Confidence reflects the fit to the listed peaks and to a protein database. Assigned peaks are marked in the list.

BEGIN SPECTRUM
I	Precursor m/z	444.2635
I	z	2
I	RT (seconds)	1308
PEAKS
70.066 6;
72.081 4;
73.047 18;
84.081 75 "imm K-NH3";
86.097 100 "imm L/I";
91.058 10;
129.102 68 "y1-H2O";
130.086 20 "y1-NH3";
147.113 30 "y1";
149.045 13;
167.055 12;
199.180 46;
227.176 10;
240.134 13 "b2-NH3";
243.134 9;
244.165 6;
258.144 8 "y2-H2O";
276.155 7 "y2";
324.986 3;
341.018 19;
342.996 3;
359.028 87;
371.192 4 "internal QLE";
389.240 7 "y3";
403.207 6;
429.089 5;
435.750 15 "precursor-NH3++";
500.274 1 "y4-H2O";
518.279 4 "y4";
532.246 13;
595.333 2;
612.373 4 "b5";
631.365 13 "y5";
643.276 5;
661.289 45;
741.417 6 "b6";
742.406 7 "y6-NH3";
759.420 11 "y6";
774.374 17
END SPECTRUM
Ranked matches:
* KQLELEK	98%
Formula: C39H70N10O13; Calculated mass: 886.5124 Da; Error: +0.1 ppm; Bonds covered: 6 of 6; Residues whose order the peaks leave open: none

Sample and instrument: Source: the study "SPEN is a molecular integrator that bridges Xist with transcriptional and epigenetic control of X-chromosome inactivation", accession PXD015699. The sample was sourced from Mus musculus. Experimental condition: material: nuclear extract; extract: GFP-trap immunoprecipitate. The digestion used trypsin. Precursors were fragmented using HCD; instrument: Q Exactive HF-X.